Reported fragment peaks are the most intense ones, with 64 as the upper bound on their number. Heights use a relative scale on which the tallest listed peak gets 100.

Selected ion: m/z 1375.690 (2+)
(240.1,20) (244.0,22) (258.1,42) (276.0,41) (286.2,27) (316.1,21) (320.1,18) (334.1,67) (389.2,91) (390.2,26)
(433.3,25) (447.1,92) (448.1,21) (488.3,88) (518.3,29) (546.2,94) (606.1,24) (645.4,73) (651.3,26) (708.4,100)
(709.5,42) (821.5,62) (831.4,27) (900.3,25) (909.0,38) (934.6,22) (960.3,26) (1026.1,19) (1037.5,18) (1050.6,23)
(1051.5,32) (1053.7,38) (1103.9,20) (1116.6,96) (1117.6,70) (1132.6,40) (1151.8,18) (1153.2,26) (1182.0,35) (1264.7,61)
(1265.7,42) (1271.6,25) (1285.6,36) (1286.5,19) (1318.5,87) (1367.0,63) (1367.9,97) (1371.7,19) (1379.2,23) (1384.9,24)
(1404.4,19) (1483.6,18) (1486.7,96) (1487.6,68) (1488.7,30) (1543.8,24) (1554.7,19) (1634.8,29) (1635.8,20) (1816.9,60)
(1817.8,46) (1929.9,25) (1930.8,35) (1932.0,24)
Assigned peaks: {"y2 +EK": 276.0, "y3 +L": 389.2, "y4 +V": 488.3, "y5 +Y": 651.3, "y6 +G": 708.4, "y7 +L": 821.5, "y8 +I": 934.6, "y12": 1264.7, "y16": 1634.8, "y19(2+) +WER": 1053.7, "y24(2+)": 1318.5, "b3 +DSM": 334.1, "b4 +I": 447.1, "b5 +V": 546.2, "b6 +V": 645.4, "b7 +W": 831.4, "b9 +ER": 1116.6, "b12 +PAS": 1371.7, "b13 +D": 1486.7, "b14 +G": 1543.8, "b17 +GSE": 1816.9, "b17(2+)": 909.0, "b18 +I": 1929.9, "b20(2+) +LG": 1050.6, "b3-H2O": 316.1, "a5": 518.3, "b8 or y18(2+)": 960.3, "p-H2O(2+)": 1367.0, "y3+i": 390.2, "b4+i": 448.1, "y6+i": 709.5, "b9+i": 1117.6, "y12+i": 1265.7, "b13+i": 1487.6, "y16+i": 1635.8, "b17+i": 1817.8, "b18+i": 1930.8}
Sequences that fit:
1. DSMIVVWERPASDGGSEILGYVLEK - almost certain
PTMs: none; Explained intensity: 72%; Bond coverage: 17 of 24; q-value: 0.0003; Protein: Titin (TTN, Q8WZ42); Neutral mass: 2749.365 Da

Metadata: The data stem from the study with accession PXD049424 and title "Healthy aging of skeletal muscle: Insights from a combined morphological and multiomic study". The sample was prepared from Homo sapiens. Sample conditions: material: skeletal muscle biopsy; clinical group: healthy (no neuromuscular disorder); extract: whole tissue protein lysate, tryptic digest. Cleaved with trypsin. MS/MS on Orbitrap Fusion Lumos, fragmentation by HCD. Fragments were measured at unit resolution, so match them within 0.5 m/z.